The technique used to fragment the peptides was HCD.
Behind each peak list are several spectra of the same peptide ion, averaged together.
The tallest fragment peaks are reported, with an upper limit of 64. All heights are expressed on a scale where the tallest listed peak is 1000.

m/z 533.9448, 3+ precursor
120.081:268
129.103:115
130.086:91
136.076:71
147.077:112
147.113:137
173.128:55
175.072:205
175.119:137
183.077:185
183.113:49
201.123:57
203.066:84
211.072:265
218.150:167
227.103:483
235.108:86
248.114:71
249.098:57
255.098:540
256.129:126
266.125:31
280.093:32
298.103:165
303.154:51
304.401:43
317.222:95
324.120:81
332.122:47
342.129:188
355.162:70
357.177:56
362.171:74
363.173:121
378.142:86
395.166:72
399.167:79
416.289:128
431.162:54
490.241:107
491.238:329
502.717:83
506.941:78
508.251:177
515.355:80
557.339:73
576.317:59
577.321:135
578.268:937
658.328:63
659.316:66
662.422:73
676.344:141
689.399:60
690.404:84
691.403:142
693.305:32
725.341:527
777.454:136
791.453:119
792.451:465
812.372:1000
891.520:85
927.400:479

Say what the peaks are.
147.113 is y1 +K, 218.150 is y2 +A, 317.222 is y3 +V, 416.289 is y4 +V, 515.355 is y5 +V, 662.422 is y6 +F, 777.454 is y7 +D, 266.125 is b2 +QH, 395.166 is b3 +E, 508.251 is b4 +L, 303.154 is b5^2+ +P, 676.344 is b6 +A, 129.103 is y1-H2O, 130.086 is y1-NH3, 201.123 is y2-NH3, 248.114 is b2-H2O, 249.098 is b2-NH3, 378.142 is b3-NH3, 490.241 is b4-H2O, 658.328 is b6-H2O, 659.316 is b6-NH3, 362.171 is internal-DFV, 431.162 is internal-PAM(ox)D, 120.081 is imm F

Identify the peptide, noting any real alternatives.
QHELPAM(ox)DFVVVAK
P(correct): 0.99

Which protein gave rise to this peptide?
Ribonuclease P protein component (rnpA, P0A7Y8), residues 77 to 90.

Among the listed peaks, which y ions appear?
y1, y2, y3, y4, y5, y6 and y7.